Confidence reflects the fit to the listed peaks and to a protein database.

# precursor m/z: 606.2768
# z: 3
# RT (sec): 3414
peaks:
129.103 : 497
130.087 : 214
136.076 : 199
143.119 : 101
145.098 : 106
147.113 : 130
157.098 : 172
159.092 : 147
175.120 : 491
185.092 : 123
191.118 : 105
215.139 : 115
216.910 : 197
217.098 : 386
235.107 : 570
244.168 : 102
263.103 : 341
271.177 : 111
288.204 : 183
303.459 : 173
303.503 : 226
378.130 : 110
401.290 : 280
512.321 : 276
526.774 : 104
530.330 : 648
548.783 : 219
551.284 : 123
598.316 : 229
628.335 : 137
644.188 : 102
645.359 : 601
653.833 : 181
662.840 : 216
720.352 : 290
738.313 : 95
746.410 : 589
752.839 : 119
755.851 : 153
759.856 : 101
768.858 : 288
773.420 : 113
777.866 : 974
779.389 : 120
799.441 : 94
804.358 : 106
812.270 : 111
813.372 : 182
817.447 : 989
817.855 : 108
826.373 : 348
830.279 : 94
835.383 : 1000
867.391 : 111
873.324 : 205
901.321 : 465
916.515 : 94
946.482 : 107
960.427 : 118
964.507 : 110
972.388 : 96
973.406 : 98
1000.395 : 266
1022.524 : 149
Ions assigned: y1 at 175.120; a2 at 235.107; b2 at 263.103; y2-NH3 at 271.177; y2 at 288.204; b3 at 378.130; y3 at 401.290; y4-H2O at 512.321; y4 at 530.330; y5-NH3 at 628.335; b5 at 644.188; y5 at 645.359; y12-H2O 2+ at 653.833; y12 2+ at 662.840; y13 2+ at 720.352; y6 at 746.410; y14-H2O 2+ at 768.858; y14 2+ at 777.866; y7-H2O at 799.441; b7-H2O at 812.270; y7 at 817.447; y15-H2O 2+ at 826.373; b7 at 830.279; y15 2+ at 835.383; a8 at 873.324; b8 at 901.321; y8 at 916.515; a9 at 972.388; b9 at 1000.395
Rank 1: FDDDEVSAVATDEILR and a sodium ion in place of a proton (+21.982 Da), position not fixed by the fragments [good, 90%]
From protein: Ubiquitin carboxyl-terminal hydrolase (Usp14, Q9VKZ8); Residues: 437-452; Protein's organism: Drosophila melanogaster; Precursor neutral mass: 1815.809 Da

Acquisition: Source organism: Drosophila melanogaster. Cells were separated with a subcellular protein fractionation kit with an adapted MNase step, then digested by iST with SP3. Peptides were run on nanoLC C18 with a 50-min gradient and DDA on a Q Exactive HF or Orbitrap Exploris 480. The sample: material: cultured cells; medium: Schneider's Drosophila medium; time: 48 h. The peptides come from proteins digested with trypsin. MS2 spectra: HCD, acquired on Q Exactive HF.